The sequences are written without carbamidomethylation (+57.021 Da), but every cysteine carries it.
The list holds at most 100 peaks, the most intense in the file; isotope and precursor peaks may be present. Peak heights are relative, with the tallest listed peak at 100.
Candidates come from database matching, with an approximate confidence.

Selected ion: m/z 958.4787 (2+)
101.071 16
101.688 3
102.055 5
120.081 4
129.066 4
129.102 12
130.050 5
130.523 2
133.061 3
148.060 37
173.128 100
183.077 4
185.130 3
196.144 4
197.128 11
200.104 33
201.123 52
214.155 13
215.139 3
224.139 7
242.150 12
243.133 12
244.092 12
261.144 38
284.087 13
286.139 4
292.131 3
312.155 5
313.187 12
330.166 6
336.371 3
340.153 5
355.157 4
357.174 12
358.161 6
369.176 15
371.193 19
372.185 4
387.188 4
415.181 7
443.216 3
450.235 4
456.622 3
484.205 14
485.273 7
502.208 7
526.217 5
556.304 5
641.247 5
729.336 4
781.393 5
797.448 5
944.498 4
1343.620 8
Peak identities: 148.060 y1, 261.144 y2, 944.498 y8, 201.123 b2, 330.166 b3, 387.188 b4, 502.208 b5, 1343.620 b12, 130.050 y1-H2O, 243.133 y2-H2O, 371.193 y3-H2O, 443.216 y4-NH3, 556.304 y5-NH3, 312.155 b3-H2O, 369.176 b4-H2O, 484.205 b5-H2O, 173.128 a2, 185.130 IA internal, 200.104 AQ internal, 214.155 QI-CO internal, 242.150 QI internal, 244.092 DQ internal, 286.139 GDL internal, 313.187 QIA internal, 340.153 DLE-H2O internal, 357.174 DQI internal, 358.161 DLE internal, 372.185 KDQ internal, 415.181 LEGD internal, 485.273 LKDQ internal, 101.071 imm(Q), 102.055 imm(E)
Plausible peptides:
- SLEGDLEDLKDQIAQLE (prob. 0.99)
PTMs: none
Calculated monoisotopic mass: 1914.9422 Da
Bonds covered: 8 of 16
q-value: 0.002
Protein match: Lamin-B1 (Lmnb1, P14733)
Residues: 159-175
Organism: Mus musculus
Measured neutral mass: 1914.943 Da
Order not fixed by the main ion series: S1-L2, L6-L9, K10-Q12, I13-Q15

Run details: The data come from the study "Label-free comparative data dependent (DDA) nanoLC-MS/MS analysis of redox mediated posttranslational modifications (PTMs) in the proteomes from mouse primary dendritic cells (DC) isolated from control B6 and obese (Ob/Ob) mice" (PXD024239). Taxonomy: Mus musculus. Enzyme: trypsin. MS instrument: Q Exactive HF.